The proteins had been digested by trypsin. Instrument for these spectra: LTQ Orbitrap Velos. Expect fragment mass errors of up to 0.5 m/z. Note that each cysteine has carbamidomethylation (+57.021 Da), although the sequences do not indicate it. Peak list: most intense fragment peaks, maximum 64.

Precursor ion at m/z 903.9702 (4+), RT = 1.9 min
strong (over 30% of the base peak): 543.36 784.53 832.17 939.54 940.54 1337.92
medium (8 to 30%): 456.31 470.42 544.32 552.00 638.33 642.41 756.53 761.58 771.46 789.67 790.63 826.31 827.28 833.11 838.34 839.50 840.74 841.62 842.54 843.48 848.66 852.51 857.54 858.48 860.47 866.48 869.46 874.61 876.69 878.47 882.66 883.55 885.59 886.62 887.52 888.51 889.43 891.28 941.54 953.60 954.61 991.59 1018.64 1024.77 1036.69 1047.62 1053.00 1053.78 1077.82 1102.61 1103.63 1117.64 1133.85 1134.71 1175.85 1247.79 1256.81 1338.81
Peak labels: 456.31 y4, 543.36 y5 +S, 642.41 y6 +V, 771.46 y7 +E, 939.54 y9 +PA, 470.42 y9++, 1102.61 y10 +Y, 552.00 y10++, 1117.64 b10, 784.53 b14++, 953.60 b17++ +IQP, 1077.82 b19++ +TF, 1337.92 b23++, 544.32 y5 isotope, 940.54 y9 isotope, 1103.63 y10 isotope
Possible peptides:
#1 IVTEIFDEVAEAHLIQPTFITE[+14.0157]YPAEVSPLAR, 30%
#2 IVTEIFEEVAEAHLIQPTFITEYPAEVSPLAR, 5%
Precursor neutral mass: 3611.852 Da